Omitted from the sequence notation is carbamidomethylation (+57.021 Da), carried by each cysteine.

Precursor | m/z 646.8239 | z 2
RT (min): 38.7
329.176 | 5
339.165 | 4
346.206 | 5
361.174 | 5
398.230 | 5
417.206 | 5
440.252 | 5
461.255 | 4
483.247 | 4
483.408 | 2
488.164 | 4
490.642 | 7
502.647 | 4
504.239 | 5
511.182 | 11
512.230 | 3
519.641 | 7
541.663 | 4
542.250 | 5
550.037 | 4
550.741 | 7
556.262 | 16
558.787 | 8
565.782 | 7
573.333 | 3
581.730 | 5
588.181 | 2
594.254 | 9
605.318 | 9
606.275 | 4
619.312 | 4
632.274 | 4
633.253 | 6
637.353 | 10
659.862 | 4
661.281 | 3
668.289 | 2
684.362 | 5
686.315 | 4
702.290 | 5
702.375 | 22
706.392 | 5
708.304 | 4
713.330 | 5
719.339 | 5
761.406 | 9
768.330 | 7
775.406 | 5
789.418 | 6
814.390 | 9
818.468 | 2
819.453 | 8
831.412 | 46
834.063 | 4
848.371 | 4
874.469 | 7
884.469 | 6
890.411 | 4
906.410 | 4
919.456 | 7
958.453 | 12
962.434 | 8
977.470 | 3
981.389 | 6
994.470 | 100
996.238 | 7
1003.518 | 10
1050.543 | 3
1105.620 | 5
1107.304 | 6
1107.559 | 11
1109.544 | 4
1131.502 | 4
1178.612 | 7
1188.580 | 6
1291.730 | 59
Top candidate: NAIYEEINQAK
Confidence: 99%
Not ruled out: none
PTMs: none | Mass error: -5.9 ppm | Matched intensity: 33% | Precursor neutral mass: 1291.633 Da | Order taken from the database: I7-N8, Q9-K11
Peaks accounted for: 329.18 [y3-NH3], 346.21 [y3], 573.33 [y5], 684.36 [y6-H2O], 702.38 [y6], 814.39 [y7-NH3], 831.41 [y7], 994.47 [y8], 1107.56 [y9], 1178.61 [y10]

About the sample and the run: Cleavage enzyme: trypsin. Instrument: timsTOF Pro.